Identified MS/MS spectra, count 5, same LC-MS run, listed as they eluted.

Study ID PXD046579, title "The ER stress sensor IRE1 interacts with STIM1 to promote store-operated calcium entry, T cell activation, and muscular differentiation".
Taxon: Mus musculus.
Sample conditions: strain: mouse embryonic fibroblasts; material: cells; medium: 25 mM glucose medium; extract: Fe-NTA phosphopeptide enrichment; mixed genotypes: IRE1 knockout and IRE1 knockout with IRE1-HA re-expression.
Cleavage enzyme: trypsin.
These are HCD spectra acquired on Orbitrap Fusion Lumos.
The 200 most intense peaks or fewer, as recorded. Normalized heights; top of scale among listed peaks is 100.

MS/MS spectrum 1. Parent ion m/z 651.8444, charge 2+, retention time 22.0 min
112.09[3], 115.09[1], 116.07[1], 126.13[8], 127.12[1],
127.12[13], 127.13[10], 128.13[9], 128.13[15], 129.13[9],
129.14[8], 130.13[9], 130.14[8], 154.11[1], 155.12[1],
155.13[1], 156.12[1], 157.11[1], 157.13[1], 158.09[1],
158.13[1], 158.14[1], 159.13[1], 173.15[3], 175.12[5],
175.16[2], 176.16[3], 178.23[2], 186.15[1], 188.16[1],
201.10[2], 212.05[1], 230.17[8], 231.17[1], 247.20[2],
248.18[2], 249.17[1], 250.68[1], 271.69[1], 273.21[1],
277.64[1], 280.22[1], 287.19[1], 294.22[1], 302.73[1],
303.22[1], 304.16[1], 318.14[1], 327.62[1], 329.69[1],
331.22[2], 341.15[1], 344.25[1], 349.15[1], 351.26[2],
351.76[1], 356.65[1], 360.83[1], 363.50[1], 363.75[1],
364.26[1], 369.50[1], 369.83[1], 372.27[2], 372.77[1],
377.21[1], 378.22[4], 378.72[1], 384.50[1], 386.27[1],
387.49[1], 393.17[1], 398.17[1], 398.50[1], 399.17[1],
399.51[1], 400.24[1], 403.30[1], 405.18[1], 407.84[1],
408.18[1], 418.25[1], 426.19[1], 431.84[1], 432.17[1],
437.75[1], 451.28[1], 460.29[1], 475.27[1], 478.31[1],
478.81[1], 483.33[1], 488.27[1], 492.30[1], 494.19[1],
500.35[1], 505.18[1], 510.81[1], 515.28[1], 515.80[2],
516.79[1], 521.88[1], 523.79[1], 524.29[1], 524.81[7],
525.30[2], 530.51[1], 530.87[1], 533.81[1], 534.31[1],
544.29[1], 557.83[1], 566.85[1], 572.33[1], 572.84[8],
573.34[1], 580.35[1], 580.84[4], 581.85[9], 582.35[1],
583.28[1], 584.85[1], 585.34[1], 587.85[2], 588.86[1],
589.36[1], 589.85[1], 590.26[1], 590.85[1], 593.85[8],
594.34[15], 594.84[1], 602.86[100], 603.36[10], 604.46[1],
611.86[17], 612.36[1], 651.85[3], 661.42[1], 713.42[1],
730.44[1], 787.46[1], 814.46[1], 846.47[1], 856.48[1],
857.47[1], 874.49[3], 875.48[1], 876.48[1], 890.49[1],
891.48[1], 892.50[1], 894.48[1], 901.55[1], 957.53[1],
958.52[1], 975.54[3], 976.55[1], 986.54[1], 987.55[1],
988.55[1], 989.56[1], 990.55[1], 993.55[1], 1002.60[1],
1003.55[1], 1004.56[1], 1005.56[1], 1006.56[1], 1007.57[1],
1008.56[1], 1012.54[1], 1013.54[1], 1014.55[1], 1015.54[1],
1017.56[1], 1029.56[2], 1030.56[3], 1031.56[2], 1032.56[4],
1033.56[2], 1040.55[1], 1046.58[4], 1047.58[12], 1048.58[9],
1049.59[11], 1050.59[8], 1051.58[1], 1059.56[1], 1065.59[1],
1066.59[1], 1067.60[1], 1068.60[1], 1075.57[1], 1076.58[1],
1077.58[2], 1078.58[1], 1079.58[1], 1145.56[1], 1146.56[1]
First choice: (tmt)-TSGS(ph)K(tmt)ER
Certainty: probable
Chemical formula: C45[13C]8H94N13[15N]2O20P; Monoisotopic mass: 1301.6746 Da; Precursor mass error: -0.3 ppm; Matched intensity: 50%; Cleavages seen: 6 of 6; Precursor neutral mass: 1301.674 Da; Residues the ladder does not order: none
Annotation: 112.09 (imm(R-NH3)); 126.13 (tag reporter); 127.12 (tag reporter); 127.12 (tag reporter); 127.13 (tag reporter); 128.13 (tag reporter); 128.13 (tag reporter); 129.13 (tag reporter); 129.14 (tag reporter); 130.13 (tag reporter); 130.14 (tag reporter); 157.11 (y1-H2O); 158.09 (y1-NH3); 175.12 (y1); 230.17 (tag ion); 231.17 (tag ion isotope); 303.22 (a1); 304.16 (y2); 331.22 (b1); 400.24 (b2-H2O); 418.25 (b2); 437.75 (y6-H3PO4++); 451.28 (b5-H3PO4++); 475.27 (b3); 515.80 (b6-H3PO4++); 544.29 (b4-H3PO4); 602.86 (parent-H3PO4++); 603.36 (parent-H3PO4++ isotope); 651.85 (parent++); 661.42 (y3); 730.44 (y4-H3PO4); 787.46 (y5-H3PO4); 874.49 (y6-H3PO4); 901.55 (b5-H3PO4)

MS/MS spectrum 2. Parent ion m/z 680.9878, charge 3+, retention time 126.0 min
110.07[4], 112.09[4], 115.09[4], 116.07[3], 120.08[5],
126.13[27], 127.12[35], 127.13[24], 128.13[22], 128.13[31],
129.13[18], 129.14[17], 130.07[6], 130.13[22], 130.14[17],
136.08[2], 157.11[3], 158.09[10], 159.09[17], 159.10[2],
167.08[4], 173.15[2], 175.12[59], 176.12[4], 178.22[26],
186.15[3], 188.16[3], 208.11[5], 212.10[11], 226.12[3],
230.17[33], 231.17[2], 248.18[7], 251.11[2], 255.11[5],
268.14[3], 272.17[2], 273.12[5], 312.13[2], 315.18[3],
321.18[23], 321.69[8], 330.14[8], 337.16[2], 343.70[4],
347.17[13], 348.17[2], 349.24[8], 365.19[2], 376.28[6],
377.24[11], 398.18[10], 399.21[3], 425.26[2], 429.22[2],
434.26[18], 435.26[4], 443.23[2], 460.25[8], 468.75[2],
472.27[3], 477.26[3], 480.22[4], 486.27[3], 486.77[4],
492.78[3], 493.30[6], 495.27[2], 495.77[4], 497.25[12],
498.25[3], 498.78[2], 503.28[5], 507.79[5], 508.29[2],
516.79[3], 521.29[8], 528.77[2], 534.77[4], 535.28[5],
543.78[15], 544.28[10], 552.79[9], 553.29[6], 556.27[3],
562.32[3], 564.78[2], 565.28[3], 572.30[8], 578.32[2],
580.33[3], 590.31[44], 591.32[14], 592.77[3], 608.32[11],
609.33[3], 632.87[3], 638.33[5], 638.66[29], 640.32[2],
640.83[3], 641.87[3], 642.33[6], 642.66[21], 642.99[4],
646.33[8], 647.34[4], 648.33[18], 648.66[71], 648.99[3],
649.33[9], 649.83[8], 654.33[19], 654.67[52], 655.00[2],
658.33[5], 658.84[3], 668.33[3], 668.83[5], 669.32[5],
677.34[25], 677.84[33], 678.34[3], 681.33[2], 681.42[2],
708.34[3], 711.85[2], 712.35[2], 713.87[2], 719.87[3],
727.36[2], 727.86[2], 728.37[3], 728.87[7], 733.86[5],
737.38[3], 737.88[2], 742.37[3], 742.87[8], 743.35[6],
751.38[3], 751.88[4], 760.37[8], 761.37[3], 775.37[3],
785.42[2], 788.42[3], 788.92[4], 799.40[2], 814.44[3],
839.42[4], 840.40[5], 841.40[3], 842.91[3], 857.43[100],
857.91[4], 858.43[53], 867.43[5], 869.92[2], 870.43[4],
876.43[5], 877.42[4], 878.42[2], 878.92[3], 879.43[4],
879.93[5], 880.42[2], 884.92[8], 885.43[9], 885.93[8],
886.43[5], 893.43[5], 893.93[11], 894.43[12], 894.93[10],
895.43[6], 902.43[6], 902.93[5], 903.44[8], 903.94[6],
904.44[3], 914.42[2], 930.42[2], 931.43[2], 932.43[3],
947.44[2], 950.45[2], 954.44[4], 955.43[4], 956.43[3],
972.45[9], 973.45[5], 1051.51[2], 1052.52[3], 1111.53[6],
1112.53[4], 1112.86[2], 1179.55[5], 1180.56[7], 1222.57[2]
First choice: (tmt)-FGSS(ph)PQRDPNWIGDR
Certainty: confident
Chemical formula: C83[13C]4H131N25[15N]O29P; Monoisotopic mass: 2039.9417 Da; Precursor mass error: -0.1 ppm; Matched intensity: 56%; Cleavages seen: 12 of 14; Precursor neutral mass: 2039.942 Da; Residues the ladder does not order: P5-Q6, G13-D14
Annotation: 112.09 (imm(R-NH3)); 120.08 (imm(F)); 126.13 (tag reporter); 127.12 (tag reporter); 127.13 (tag reporter); 128.13 (tag reporter); 128.13 (tag reporter); 129.13 (tag reporter); 129.14 (tag reporter); 130.13 (tag reporter); 130.14 (tag reporter); 157.11 (y1-H2O); 158.09 (y1-NH3); 159.09 (imm(W)); 159.10 (y1-NH3 isotope); 175.12 (y1); 176.12 (y1 isotope); 212.10 (int PN); 226.12 (int PQ); 230.17 (tag ion); 231.17 (tag ion isotope); 273.12 (y2-NH3); 330.14 (y3-NH3); 347.17 (y3); 348.17 (y3 isotope); 349.24 (a1); 377.24 (b1); 398.18 (int PNW); 429.22 (y7++); 434.26 (b2); 435.26 (b2 isotope); 443.23 (y4-NH3); 460.25 (y4); 486.27 (b7-H3PO4++); 486.77 (b7-H3PO4++ isotope); 493.30 (a3); 497.25 (int PQRD); 498.25 (int PQRD isotope); 503.28 (b3-H2O); 521.29 (b3); 543.78 (b8-H3PO4++); 544.28 (b8-H3PO4++ isotope); 556.27 (y9-NH3++); 564.78 (y9++); 565.28 (y9++ isotope); 590.31 (b4-H3PO4); 591.32 (b4-H3PO4 isotope); 592.77 (b8++); 646.33 (y5); 647.34 (y5 isotope); 648.33 (parent-H3PO4+++); 668.33 (y11-H2O++); 668.83 (y11-NH3++); 669.32 (y11-NH3++ isotope); 677.34 (y11++); 677.84 (y11++ isotope); 678.34 (y11++ 2nd isotope); 708.34 (int PQRDPN); 711.85 (y12-H3PO4++); 712.35 (y12-H3PO4++ isotope); 742.37 (y6-H2O); 743.35 (y6-NH3); 760.37 (y6); 761.37 (y6 isotope); 839.42 (y7-H2O); 840.40 (y7-NH3); 841.40 (y7-NH3 isotope); 857.43 (y7); 858.43 (y7 isotope); 954.44 (y8-H2O); 955.43 (y8-NH3); 956.43 (y8-NH3 isotope); 972.45 (y8); 973.45 (y8 isotope); 1111.53 (y9-NH3); 1112.53 (y9-NH3 isotope)

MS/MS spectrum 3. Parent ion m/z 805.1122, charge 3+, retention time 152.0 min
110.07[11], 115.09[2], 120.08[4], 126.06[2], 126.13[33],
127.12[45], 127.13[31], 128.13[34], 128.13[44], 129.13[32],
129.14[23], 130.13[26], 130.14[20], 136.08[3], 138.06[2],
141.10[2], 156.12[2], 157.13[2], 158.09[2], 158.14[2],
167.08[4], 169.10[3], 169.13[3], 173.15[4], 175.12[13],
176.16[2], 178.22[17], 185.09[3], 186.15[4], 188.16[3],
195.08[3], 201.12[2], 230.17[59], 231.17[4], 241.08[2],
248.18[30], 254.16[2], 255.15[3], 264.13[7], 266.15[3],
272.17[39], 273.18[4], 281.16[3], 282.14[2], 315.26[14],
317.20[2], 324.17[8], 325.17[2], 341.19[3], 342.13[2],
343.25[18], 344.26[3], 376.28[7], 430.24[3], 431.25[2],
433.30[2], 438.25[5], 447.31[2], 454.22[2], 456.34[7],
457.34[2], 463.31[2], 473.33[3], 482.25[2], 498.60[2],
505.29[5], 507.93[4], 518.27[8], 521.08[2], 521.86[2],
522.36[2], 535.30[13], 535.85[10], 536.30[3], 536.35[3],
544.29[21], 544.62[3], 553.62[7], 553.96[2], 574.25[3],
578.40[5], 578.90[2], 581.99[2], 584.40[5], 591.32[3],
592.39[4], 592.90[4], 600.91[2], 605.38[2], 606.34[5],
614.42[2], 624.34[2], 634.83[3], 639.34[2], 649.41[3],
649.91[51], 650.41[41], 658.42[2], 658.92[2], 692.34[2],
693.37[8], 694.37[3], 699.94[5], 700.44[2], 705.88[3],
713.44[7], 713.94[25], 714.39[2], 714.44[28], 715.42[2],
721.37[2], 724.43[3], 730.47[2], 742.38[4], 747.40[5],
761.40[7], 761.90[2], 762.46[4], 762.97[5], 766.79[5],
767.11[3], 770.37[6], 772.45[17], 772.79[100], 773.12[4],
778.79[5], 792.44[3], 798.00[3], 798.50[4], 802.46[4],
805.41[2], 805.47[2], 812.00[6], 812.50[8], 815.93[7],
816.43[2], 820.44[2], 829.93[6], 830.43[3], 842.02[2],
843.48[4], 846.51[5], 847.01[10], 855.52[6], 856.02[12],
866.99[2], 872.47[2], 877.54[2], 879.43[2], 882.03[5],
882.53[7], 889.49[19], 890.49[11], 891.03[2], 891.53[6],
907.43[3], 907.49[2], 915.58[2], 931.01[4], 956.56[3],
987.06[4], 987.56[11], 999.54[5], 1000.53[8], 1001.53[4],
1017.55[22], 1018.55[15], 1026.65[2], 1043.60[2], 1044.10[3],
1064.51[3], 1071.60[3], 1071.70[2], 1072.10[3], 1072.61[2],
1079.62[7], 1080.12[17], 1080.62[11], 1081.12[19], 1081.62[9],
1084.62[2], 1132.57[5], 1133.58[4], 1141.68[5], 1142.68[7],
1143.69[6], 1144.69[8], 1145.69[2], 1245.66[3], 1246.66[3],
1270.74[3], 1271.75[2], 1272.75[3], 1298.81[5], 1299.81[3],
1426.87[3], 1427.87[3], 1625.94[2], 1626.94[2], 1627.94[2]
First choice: (tmt)-ILQEK(tmt)LDQPVSAPPS(ph)PR
Certainty: confident
Chemical formula: C99[13C]8H180N25[15N]2O33P; Monoisotopic mass: 2412.3184 Da; Precursor mass error: -1.5 ppm; Matched intensity: 58%; Cleavages seen: 14 of 16; Precursor neutral mass: 2412.315 Da; Residues the ladder does not order: P13-S15
Annotation: 126.13 (tag reporter); 127.12 (tag reporter); 127.13 (tag reporter); 128.13 (tag reporter); 128.13 (tag reporter); 129.13 (tag reporter); 129.14 (tag reporter); 130.13 (tag reporter); 130.14 (tag reporter); 158.09 (y1-NH3); 175.12 (y1); 230.17 (tag ion); 231.17 (tag ion isotope); 254.16 (y2-H2O); 255.15 (y2-NH3); 266.15 (int APP); 272.17 (y2); 273.18 (y2 isotope); 315.26 (a1); 341.19 (y3-H3PO4); 343.25 (b1); 344.26 (b1 isotope); 438.25 (y4-H3PO4); 456.34 (b2); 457.34 (b2 isotope); 535.30 (y5-H3PO4); 535.85 (b5++); 536.30 (y5-H3PO4 isotope); 536.35 (b5++ isotope); 584.40 (b3); 592.39 (b6++); 592.90 (b6++ isotope); 606.34 (y6-H3PO4); 649.91 (b7++); 650.41 (b7++ isotope); 693.37 (y7-H3PO4); 694.37 (y7-H3PO4 isotope); 713.44 (b4); 713.94 (b8++); 714.44 (int K(tmt)LDQ); 715.42 (int EK(tmt)LD); 762.46 (b9++); 762.97 (b9++ isotope); 772.45 (parent-H3PO4+++); 792.44 (y8-H3PO4); 812.00 (b10++); 812.50 (b10++ isotope); 846.51 (b11-H2O++); 847.01 (b11-H2O++ isotope); 855.52 (b11++); 856.02 (b11++ isotope); 882.03 (b12-H2O++); 882.53 (b12-H2O++ isotope); 889.49 (y9-H3PO4); 890.49 (y9-H3PO4 isotope); 891.03 (b12++); 987.06 (y16-H3PO4++); 1017.55 (y10-H3PO4); 1018.55 (y10-H3PO4 isotope); 1132.57 (y11-H3PO4); 1133.58 (y11-H3PO4 isotope); 1245.66 (y12-H3PO4); 1246.66 (y12-H3PO4 isotope); 1298.81 (b7); 1299.81 (b7 isotope); 1426.87 (b8); 1427.87 (b8 isotope)

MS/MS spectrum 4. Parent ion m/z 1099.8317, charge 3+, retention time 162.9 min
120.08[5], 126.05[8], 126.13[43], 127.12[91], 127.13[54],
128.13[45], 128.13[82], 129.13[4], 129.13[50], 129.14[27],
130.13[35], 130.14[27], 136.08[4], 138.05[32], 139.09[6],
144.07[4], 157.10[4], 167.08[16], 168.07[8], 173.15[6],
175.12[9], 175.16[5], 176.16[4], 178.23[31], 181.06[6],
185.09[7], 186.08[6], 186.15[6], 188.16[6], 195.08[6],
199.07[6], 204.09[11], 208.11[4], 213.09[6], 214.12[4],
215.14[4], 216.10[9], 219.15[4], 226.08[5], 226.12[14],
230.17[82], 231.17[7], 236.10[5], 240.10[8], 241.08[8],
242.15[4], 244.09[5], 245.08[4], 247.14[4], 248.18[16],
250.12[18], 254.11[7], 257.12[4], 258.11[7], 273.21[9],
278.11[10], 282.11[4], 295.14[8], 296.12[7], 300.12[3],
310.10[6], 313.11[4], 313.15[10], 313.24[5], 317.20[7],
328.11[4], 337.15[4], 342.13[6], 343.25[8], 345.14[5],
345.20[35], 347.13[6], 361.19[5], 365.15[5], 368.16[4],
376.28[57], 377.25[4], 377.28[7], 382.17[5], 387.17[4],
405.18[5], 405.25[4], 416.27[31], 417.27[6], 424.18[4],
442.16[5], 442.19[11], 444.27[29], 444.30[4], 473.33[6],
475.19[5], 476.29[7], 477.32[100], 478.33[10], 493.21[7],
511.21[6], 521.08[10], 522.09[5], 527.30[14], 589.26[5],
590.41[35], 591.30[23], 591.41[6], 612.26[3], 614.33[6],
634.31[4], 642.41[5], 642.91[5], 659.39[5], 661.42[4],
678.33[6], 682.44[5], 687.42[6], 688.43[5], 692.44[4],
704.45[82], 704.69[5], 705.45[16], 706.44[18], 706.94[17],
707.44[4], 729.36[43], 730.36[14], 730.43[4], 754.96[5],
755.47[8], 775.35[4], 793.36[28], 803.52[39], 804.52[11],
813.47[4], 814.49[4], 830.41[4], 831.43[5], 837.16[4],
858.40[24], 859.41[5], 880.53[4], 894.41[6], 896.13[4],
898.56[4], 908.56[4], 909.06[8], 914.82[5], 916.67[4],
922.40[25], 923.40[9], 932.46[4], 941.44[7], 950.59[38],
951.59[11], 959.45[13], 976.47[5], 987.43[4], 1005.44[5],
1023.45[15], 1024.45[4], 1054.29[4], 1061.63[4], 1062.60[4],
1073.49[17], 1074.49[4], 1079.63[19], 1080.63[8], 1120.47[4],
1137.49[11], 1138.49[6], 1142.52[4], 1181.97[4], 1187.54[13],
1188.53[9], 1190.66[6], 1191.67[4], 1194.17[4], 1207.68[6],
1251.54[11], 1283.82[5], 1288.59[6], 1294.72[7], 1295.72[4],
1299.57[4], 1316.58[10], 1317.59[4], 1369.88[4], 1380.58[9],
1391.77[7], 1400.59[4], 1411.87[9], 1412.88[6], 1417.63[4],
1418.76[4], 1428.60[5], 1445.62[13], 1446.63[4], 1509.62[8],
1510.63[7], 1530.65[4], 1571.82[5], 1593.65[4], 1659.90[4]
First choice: (tmt)-DVM(ox)SDETNNEETES(ph)PSQEFVNITK(tmt)
Certainty: probable
Other candidates: (tmt)-DVM(ox)SDETNNEET(ph)ESPSQEFVNITK(tmt) (unlikely)
Chemical formula: C128[13C]8H216N31[15N]2O57PS; Monoisotopic mass: 3296.4685 Da; Precursor mass error: +1.4 ppm; Matched intensity: 72%; Cleavages seen: 21 of 23; Precursor neutral mass: 3296.473 Da; Residues the ladder does not order: T12-S14
Annotation, assuming the first: 120.08 (imm(F)); 126.13 (tag reporter); 127.12 (tag reporter); 127.13 (tag reporter); 128.13 (tag reporter); 128.13 (tag reporter); 129.13 (tag reporter); 129.13 (tag reporter); 129.14 (tag reporter); 130.13 (tag reporter); 130.14 (tag reporter); 157.10 (int PS-CO); 167.08 (int PS-H2O); 185.09 (int PS); 214.12 (int VN); 215.14 (int IT); 216.10 (int TN); 219.15 (int FV-CO); 226.08 (int NE-H2O); 230.17 (tag ion); 231.17 (tag ion isotope); 240.10 (int QE-H2O); 244.09 (int NE); 245.08 (int DE); 247.14 (int FV); 258.11 (int QE); 295.14 (int PSQ-H2O); 313.15 (int PSQ); 317.20 (a1); 345.14 (int ETN); 345.20 (b1); 361.19 (int FVN); 376.28 (y1); 377.28 (y1 isotope); 387.17 (int QEF-H2O); 405.18 (int QEF); 416.27 (a2); 417.27 (a2 isotope); 442.19 (int PSQE); 444.27 (b2); 477.32 (y2); 478.33 (y2 isotope); 527.30 (b3-CH4SO); 589.26 (int PSQEF); 590.41 (y3); 591.30 (b3); 591.41 (y3 isotope); 614.33 (b4-CH4SO); 678.33 (b4); 687.42 (y4-NH3); 688.43 (y4-NH3 isotope); 704.45 (y4); 705.45 (y4 isotope); 729.36 (b5-CH4SO); 730.36 (b5-CH4SO isotope); 775.35 (b5-H2O); 793.36 (b5); 803.52 (y5); 804.52 (y5 isotope); 858.40 (b6-CH4SO); 859.41 (b6-CH4SO isotope); 894.41 (a6); 922.40 (b6); 923.40 (b6 isotope); 950.59 (y6); 951.59 (y6 isotope); 959.45 (y14++); 1005.44 (b7-H2O); 1023.45 (b7); 1024.45 (b7 isotope); 1062.60 (y7-NH3); 1073.49 (b8-CH4SO); 1074.49 (b8-CH4SO isotope); 1079.63 (y7); 1080.63 (y7 isotope); 1120.47 (b8-NH3); 1137.49 (b8); 1138.49 (b8 isotope); 1187.54 (b9-CH4SO); 1188.53 (b9-CH4SO isotope); 1190.66 (y8-NH3); 1191.67 (y8-NH3 isotope); 1207.68 (y8); 1251.54 (b9); 1294.72 (y9); 1295.72 (y9 isotope); 1316.58 (b10-CH4SO); 1317.59 (b10-CH4SO isotope); 1380.58 (b10); 1391.77 (y10); 1445.62 (b11-CH4SO); 1446.63 (b11-CH4SO isotope); 1509.62 (b11); 1510.63 (b11 isotope); 1593.65 (b12-NH3)

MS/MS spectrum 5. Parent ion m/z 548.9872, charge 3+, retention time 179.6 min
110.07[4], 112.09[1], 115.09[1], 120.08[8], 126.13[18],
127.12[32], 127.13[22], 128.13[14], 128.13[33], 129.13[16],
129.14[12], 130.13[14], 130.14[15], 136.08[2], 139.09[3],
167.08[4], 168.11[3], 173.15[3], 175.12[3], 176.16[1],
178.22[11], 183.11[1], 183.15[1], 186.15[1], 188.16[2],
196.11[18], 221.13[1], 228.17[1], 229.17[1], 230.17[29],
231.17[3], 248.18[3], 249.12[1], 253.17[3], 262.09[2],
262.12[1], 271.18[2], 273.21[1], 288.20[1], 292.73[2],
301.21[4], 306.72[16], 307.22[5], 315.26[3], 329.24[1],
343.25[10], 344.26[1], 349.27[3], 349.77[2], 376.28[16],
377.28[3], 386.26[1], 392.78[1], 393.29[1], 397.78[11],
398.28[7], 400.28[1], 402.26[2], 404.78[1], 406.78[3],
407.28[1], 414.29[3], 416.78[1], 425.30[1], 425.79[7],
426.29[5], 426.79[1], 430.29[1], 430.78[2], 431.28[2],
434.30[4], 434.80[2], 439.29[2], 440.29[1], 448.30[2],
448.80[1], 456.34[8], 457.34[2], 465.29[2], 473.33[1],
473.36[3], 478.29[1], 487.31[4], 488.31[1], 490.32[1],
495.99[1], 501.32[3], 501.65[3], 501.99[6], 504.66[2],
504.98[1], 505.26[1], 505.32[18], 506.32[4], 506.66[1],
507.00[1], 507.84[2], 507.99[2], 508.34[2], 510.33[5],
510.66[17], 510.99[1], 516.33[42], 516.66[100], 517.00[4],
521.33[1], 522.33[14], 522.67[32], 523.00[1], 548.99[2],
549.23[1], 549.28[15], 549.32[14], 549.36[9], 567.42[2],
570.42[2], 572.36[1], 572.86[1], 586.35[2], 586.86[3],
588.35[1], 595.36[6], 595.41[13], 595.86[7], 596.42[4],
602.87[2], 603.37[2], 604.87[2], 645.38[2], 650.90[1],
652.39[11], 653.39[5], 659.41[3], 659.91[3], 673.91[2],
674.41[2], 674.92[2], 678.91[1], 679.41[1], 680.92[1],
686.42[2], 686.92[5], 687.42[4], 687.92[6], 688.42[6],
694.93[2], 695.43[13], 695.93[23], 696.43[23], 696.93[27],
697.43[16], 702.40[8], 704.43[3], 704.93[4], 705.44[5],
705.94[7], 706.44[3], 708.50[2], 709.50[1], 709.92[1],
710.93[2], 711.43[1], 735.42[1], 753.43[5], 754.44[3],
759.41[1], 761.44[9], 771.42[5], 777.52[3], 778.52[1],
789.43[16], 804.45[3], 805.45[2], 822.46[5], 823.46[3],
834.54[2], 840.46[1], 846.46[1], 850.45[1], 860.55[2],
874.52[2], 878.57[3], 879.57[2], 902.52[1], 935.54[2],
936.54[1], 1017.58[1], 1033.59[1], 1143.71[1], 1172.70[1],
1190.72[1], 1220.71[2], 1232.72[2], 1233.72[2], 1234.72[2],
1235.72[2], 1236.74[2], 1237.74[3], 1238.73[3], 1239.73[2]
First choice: (tmt)-ILRLS(ph)TFEK(tmt)
Certainty: confident
Chemical formula: C67[13C]8H128N15[15N]2O21P; Monoisotopic mass: 1643.9417 Da; Precursor mass error: -1.2 ppm; Matched intensity: 40%; Cleavages seen: 7 of 8; Precursor neutral mass: 1643.940 Da; Residues the ladder does not order: L4-S5
Annotation: 112.09 (imm(R-NH3)); 120.08 (imm(F)); 126.13 (tag reporter); 127.12 (tag reporter); 127.13 (tag reporter); 128.13 (tag reporter); 128.13 (tag reporter); 129.13 (tag reporter); 129.14 (tag reporter); 130.13 (tag reporter); 130.14 (tag reporter); 230.17 (tag ion); 231.17 (tag ion isotope); 253.17 (y2++); 306.72 (b3++); 307.22 (b3++ isotope); 315.26 (a1); 343.25 (b1); 344.26 (b1 isotope); 376.28 (y1); 377.28 (y1 isotope); 397.78 (b5-H3PO4++); 398.28 (b5-H3PO4++ isotope); 448.30 (b6-H3PO4++); 448.80 (b6-H3PO4++ isotope); 456.34 (b2); 457.34 (b2 isotope); 487.31 (y2-H2O); 488.31 (y2-H2O isotope); 505.32 (y2); 506.32 (y2 isotope); 516.33 (parent-H3PO4+++); 548.99 (parent+++); 586.35 (b8-H3PO4++); 586.86 (b8-H3PO4++ isotope); 595.41 (b3-NH3); 596.42 (b3-NH3 isotope); 602.87 (y8-H3PO4++); 603.37 (y8-H3PO4++ isotope); 652.39 (y3); 653.39 (y3 isotope); 708.50 (b4-NH3); 709.50 (b4-NH3 isotope); 735.42 (y4-H2O); 753.43 (y4); 754.44 (y4 isotope); 822.46 (y5-H3PO4); 823.46 (y5-H3PO4 isotope); 874.52 (b5-H2O); 935.54 (y6-H3PO4); 936.54 (y6-H3PO4 isotope)